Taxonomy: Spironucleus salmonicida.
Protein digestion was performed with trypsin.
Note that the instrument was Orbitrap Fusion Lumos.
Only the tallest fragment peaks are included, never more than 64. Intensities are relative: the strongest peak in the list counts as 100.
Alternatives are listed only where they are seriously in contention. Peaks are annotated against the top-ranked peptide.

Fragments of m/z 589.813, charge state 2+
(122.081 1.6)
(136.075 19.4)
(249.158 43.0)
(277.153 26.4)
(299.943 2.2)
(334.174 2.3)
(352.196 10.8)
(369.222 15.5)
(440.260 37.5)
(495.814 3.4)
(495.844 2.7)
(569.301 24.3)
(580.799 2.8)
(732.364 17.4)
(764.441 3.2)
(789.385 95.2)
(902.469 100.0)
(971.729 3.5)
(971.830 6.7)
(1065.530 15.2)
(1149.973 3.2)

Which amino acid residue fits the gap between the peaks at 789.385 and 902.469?
Observed 113.084, residue mass 113.084, matched to leucine or isoleucine (L/I).

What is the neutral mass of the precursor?
The value is 1177.611 Da, the product of (m/z − 1.00728) and 2.

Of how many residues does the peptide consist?
The peptide has 10 residues.

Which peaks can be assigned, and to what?
369.222 (y3+) | 440.260 (y4+) | 569.301 (y5+) | 732.364 (y6+) | 789.385 (y7+) | 902.469 (y8+) | 1065.530 (y9+) | 277.153 (b2+) | 352.196 (y3-NH3+) | 249.158 (a2+) | 580.799 (prec-H2O++) | 334.174 (internal YLG) | 136.075 (immonium Y)

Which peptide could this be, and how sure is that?
1. IYLGYEAPPR, probability 99%

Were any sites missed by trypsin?
None.